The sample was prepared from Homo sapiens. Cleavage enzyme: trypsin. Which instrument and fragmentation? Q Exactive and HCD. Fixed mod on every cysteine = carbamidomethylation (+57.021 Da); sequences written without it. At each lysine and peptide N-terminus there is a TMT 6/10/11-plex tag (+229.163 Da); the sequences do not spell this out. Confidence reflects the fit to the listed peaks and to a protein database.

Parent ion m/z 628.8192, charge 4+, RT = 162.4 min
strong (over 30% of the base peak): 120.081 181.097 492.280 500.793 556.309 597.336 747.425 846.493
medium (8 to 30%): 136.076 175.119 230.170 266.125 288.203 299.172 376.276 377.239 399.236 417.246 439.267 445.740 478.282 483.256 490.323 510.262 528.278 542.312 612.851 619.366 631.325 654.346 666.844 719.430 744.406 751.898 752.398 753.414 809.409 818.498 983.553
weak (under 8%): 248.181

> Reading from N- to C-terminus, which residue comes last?
Arginine, R.

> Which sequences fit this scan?
FLEQVHQLYDDSFPM[Oxidation]EIR
Match probability: 90%

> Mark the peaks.
y1 +R = 175.119, y2 +I = 288.203, y3 +E = 417.246, b1 +F = 377.239, b2 +L = 490.323, b3 +E = 619.366, b4 +Q = 747.425, b5 +V = 846.493, b6 +H = 983.553, b6++ = 492.280, b7++ +Q = 556.309, b8++ +L = 612.851, b10++ +YD = 751.898, b11++ +D = 809.409, y3-H2O = 399.236, y5-CH4SO = 597.336, y6-CH4SO = 744.406, a4 = 719.430, a5 = 818.498, internal HQ = 266.125, imm(F) = 120.081, imm(Y) = 136.076, whole tag = 230.170, b10++ isotope = 752.398